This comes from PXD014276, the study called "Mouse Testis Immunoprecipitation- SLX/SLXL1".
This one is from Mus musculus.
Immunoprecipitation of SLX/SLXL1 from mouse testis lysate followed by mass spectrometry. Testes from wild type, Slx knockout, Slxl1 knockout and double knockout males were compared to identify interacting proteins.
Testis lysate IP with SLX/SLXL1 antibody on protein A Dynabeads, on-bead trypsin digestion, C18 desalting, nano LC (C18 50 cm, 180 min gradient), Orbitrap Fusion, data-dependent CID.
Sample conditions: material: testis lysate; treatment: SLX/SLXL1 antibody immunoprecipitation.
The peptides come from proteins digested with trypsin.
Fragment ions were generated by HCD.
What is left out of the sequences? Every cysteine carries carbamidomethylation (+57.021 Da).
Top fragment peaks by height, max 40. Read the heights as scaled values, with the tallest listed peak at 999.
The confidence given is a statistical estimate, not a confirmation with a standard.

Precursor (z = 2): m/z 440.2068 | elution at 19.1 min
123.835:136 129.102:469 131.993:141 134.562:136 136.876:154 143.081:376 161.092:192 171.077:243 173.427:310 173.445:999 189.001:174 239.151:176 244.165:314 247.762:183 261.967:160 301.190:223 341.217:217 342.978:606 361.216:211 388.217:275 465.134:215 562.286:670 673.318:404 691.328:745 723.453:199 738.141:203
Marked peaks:
244.17 y2
301.19 y3
388.22 y4
562.29 y6
691.33 y7
129.10 y1-H2O
673.32 y7-H2O
171.08 b2-H2O
161.09 a2
Candidate: STESSSGPK
Confidence in the match: near certain, 99%
Modified residues: none
Molecular formula: C34H58N10O17
Calculated monoisotopic mass: 878.3981 Da
Precursor error: +1.0 ppm
Explained intensity: 43%
Backbone bonds with an ion: 5 of 8
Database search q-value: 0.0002
Protein match: Ataxin-2 (Atxn2, O70305)